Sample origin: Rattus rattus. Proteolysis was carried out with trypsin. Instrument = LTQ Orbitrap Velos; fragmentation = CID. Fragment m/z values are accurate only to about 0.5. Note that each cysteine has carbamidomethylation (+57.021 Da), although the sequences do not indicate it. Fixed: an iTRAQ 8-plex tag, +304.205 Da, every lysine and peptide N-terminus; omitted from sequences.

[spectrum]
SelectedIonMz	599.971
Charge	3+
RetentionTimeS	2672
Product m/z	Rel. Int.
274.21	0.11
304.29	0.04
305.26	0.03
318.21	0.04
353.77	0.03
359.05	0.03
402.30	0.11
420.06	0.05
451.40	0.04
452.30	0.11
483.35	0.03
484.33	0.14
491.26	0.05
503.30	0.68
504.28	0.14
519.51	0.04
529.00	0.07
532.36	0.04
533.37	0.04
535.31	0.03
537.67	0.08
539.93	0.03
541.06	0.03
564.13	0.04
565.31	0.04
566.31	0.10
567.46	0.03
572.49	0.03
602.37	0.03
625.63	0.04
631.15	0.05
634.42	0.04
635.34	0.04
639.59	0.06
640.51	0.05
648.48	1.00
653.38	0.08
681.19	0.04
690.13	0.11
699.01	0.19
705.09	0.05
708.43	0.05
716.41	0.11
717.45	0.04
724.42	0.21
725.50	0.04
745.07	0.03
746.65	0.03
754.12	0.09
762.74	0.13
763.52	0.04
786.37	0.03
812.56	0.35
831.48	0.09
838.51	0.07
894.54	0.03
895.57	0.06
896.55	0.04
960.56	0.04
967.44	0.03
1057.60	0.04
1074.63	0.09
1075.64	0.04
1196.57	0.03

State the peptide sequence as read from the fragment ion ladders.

Charge 3+ and m/z 599.971 put the neutral mass of the precursor at 1796.891 Da.

y ladder from the C-terminus, baseline water + proton = 19.018:
y2 274.21: +255.19 = a gap that may be R + V (this step gives no order)
y3 402.30: +128.09 = Q
y4 503.30: +101.00 = T
y5 602.37: +99.07 = V
y6 716.41: +114.04 = N
y7 831.48: +115.07 = D
y8 960.56: +129.08 = E
y9 1074.63: +114.07 = N
Last y ion to MH+: 723.27 = residues not identified by this step

b series (read from the N-terminus; start 1.007, a proton):
b1 452.30: +451.29 = F with the terminal +304.21
b2 566.31: +114.01 = N
b3 653.38: +87.07 = S
b4 724.42: +71.04 = A
b5 838.51: +114.09 = N
b6 967.44: +128.93 = E
b8 1196.57: +229.13 = a gap that may be D + N, or Q + T (this step gives no order)

Together the steps give FNSANEDNVTQ(255.19 Da), with each open stretch written as its mass.

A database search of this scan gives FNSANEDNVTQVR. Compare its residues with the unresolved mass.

VR weighs 255.170, for the gap of 255.19.
The whole peptide comes to 1796.896 Da, against 1796.891 measured.

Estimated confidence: 0.99
Annotated peaks: y2 at 274.21 | y3 at 402.30 | b1 at 452.30 | b6^2 at 484.33 | y4 at 503.30 | y4 13C at 504.28 | b2 at 566.31 | b2 13C at 567.46 | y5 at 602.37 | b3-H2O at 635.34 | b9^2 at 648.48 | b3 at 653.38 | b10-H2O^2 at 690.13 | b10^2 at 699.01 | y6 at 716.41 | y6 13C at 717.45 | b4 at 724.42 | b4 13C at 725.50 | b11-H2O^2 at 754.12 | b11^2 at 762.74 | b12^2 at 812.56 | y7 at 831.48 | b5 at 838.51 | y8 at 960.56 | b6 at 967.44 | y9 at 1074.63 | y9 13C at 1075.64 | b8 at 1196.57